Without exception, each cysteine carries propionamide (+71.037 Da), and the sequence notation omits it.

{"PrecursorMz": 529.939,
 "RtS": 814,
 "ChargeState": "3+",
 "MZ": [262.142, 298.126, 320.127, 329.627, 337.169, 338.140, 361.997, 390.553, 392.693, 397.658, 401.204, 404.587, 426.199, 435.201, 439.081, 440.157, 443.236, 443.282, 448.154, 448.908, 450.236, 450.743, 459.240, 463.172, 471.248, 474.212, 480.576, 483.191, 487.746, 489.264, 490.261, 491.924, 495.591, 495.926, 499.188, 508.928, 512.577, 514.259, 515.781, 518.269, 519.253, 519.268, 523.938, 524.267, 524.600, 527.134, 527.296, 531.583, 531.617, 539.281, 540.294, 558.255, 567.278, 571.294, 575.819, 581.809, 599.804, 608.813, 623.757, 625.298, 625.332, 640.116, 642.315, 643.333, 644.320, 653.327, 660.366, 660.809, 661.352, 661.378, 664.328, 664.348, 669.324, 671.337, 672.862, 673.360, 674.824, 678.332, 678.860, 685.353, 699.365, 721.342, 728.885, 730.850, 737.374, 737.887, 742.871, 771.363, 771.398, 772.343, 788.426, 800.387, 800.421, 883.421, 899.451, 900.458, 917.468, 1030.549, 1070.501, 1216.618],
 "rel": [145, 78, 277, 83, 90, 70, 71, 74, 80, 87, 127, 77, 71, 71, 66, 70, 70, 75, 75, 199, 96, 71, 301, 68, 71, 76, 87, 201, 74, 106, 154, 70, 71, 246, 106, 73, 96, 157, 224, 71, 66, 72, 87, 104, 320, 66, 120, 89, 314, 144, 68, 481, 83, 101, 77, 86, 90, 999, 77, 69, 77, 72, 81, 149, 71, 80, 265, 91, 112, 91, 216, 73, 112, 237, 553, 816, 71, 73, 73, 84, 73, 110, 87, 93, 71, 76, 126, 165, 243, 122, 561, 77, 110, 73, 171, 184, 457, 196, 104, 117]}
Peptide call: NEKGEIEQERLDK (low, 50%); or NEKGEIEQERIDK (low, 50%)
The sequence fits with Ile and with Leu.
Neutral mass: 1586.795 Da
Ions assigned (best match): 262.142: y2; 660.366: y5; 788.426: y6; 917.468: y7; 459.240: y7++; 1030.549: y8; 515.781: y8++; 1216.618: y10; 608.813: y10++; 672.862: y11++; 448.908: y11+++; 737.374: y12++; 491.924: y12+++; 558.255: b5; 671.337: b6; 800.387: b7; 721.342: b12++; 643.333: y5-NH3; 771.398: y6-NH3; 899.451: y7-H2O; 900.458: y7-NH3; 450.236: y7-H2O++; 571.294: y9-H2O++; 599.804: y10-H2O++; 664.348: y11-NH3++; 653.327: b6-H2O; 523.938: precursor-H2O+++; 524.267: precursor-NH3+++; 527.296: internal QERL; 673.360: y11++ M+1

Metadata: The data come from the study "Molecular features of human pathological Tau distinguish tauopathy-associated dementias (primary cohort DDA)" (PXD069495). Organism: Homo sapiens. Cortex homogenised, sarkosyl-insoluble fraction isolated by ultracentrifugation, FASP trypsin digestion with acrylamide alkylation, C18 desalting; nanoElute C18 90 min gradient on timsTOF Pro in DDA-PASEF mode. Recorded for this sample: material: cerebral cortex; clinical group: Alzheimer disease; extract: sarkosyl-insoluble fraction. Digest: trypsin. The instrument was timsTOF Pro.